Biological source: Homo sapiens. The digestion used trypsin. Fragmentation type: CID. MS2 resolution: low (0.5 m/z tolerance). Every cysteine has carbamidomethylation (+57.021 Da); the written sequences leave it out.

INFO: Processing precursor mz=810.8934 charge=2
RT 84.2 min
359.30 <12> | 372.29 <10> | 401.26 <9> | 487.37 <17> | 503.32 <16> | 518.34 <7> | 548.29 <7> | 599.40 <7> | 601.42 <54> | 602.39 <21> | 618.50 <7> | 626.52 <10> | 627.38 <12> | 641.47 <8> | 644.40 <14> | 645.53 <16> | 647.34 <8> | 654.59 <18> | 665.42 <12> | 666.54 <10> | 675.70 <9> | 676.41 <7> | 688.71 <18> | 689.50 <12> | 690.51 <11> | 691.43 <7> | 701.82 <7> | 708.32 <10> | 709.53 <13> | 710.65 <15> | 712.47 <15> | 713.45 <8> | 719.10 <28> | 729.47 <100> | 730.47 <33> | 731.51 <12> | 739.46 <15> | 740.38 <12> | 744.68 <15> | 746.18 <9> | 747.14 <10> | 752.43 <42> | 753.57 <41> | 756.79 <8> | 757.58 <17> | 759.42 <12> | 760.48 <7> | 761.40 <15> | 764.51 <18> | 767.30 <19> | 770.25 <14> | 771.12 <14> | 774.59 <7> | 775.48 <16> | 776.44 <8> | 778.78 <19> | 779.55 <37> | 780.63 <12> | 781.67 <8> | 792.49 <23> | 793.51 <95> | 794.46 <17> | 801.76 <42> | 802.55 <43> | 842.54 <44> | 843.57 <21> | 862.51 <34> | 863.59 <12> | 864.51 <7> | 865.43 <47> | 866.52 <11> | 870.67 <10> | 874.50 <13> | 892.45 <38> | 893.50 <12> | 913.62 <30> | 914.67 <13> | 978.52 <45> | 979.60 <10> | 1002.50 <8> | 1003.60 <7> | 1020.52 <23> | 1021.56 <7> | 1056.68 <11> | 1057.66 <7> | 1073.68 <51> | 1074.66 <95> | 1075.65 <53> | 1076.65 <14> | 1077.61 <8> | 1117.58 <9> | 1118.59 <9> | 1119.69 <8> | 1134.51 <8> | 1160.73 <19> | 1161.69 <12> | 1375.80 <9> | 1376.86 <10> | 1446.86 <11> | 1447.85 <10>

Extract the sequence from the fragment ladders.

The neutral mass calculated from the precursor m/z 810.8934 and charge 2+ is 1619.772 Da.

y fragments, read from the C-terminus, starting with one water and one proton (19.018):
y 359.30: +340.28 = a gap of unknown composition
y 487.37: +128.07 = K/Q
y 601.42: +114.05 = N
y 729.47: +128.05 = K/Q
y 842.54: +113.07 = L/I
y 913.62: +71.08 = A
y 1073.68: +160.06 = C(+57.02)
y 1160.73: +87.05 = S
From the end of the y ladder to the whole peptide (MH+): 460.05 = a gap of unknown composition

b series (read from the N-terminus; start 1.007, a proton):
b 548.29: +547.28 = a gap of unknown composition
b 708.32: +160.03 = C(+57.02)
b 892.45: +184.13 = a gap consistent with A + L/I, or P + S
b 1020.52: +128.07 = K/Q
b 1134.51: +113.99 = N
b 1375.80: +241.29 = a gap consistent with K/Q + L/I
b 1446.86: +71.06 = A
Gap between the last b ion and the whole peptide (MH+, less water): 155.91 = R

Given the precursor mass, the b ion at 1375.80 and the y ion at 359.30 break bonds that are 113.31 apart: L/I

Combined: <460.05>SCAL(K/Q)N(K/Q)LAR. These steps give only the mass of each gap. L = Leu or Ile.

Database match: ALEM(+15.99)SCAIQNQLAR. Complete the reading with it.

The gap of 460.05 is ALEM(+15.99), calculated 460.199.
The whole peptide comes to 1619.776 Da, against 1619.772 measured.

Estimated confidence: 99%
Explained peaks:
| m/z | ion |
|---|---|
| 729.47 | y6 |
| 601.42 | y5 |
| 1073.68 | y9 |
| 842.54 | y7 |
| 801.76 | parent-H2O++ |
| 892.45 | b8 |
| 730.47 | y6 isotope |
| 913.62 | y8 |
| 719.10 | y12++ |
| 1020.52 | b9 |
| 602.39 | y5 isotope |
| 843.57 | y7 isotope |
| 1160.73 | y10 |
| 654.59 | y11++ |
| 487.37 | y4 |
| 775.48 | y13++ |
| 761.40 | b7-H2O |
| 712.47 | y6-NH3 |
| 914.67 | y8 isotope |
| 874.50 | b8-H2O |
| 359.30 | y3 |
| 893.50 | b8 isotope |
| 1161.69 | y10 isotope |
| 1446.86 | b13 |
| 708.32 | b6 |
| 1447.85 | b13 isotope |
| 1117.58 | b10-NH3 |
| 1375.80 | b12 |
| 1002.50 | b9-H2O |
| 1134.51 | b10 |
| 713.45 | y6-NH3 isotope |
| 548.29 | b5 |
| 1021.56 | b9 isotope |